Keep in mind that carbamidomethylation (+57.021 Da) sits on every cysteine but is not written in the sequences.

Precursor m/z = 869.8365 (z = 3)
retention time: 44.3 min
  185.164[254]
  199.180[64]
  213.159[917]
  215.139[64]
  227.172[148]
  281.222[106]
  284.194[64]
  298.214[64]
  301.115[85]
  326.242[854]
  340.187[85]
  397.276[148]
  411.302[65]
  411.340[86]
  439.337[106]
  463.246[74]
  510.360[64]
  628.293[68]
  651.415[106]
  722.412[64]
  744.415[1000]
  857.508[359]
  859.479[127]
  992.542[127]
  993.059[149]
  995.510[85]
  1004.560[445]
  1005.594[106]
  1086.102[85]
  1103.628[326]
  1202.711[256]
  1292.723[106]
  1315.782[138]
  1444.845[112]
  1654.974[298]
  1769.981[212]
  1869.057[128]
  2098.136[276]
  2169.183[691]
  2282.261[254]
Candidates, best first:
1. LVLIANDVDPIELVVFLPALCRK: 99%
PTMs: only the fixed ones
Formula: C121H203N29O32S
Neutral mass: 2606.488 Da
Stretches of unproven order: L1-V2, P10-I11, P18-L20, C21-K23
Peak annotations: a2 185.164; b2 213.159; int(AND) 301.115; b3 326.242; int(PIE) 340.187; int(VLIA) 397.276; y3 463.246; b5 510.360; b7-17 722.412; y6 744.415; y7 857.508; y17^2 992.542; y8 1004.560; y9 1103.628; y10 1202.711; b12 1292.723; y11 1315.782; y12 1444.845; y14 1654.974; y15 1769.981; y16 1869.057; y18 2098.136; y19 2169.183; y20 2282.261

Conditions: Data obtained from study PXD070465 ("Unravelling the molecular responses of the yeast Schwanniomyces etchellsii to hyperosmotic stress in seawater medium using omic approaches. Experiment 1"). Conditions of this sample: organism: Schwanniomyces etchellsii; strain: CECT 11406; material: yeast cells. For digestion, trypsin was used. The instrument used was TripleTOF 6600+.